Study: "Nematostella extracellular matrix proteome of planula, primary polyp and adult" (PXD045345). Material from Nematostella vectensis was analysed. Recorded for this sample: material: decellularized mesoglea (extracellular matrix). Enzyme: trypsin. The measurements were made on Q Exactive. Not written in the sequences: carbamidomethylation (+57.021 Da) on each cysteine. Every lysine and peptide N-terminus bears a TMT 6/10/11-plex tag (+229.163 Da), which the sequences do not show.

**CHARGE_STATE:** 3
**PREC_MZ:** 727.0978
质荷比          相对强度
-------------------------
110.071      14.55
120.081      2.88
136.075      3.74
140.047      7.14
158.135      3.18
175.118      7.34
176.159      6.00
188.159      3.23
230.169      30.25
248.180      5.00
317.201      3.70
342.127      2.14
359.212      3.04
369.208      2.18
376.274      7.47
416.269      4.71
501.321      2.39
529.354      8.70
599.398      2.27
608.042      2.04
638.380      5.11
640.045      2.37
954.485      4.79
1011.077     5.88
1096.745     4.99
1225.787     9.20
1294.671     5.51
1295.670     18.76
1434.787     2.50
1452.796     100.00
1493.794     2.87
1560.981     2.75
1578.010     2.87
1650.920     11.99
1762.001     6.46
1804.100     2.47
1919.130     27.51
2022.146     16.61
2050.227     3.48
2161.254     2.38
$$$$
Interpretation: SVIPLKEPVRPEDIE
Estimated confidence: very high, 99%
Calculated mass: 2178.2666 Da
Mass error: +2.3 ppm
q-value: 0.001
Stretches of unproven order: P4-K6, P8-R10, P11-E12, I14-E15
Peak annotations:
intact tag: 230.17
b13: 1919.13
y12: 1650.92
b7: 1225.79
b3: 529.35
b6: 1096.75
y8: 954.49
b2: 416.27
b1: 317.20
b10: 1578.01
b10-NH3: 1560.98
b12: 1804.10
int PED: 342.13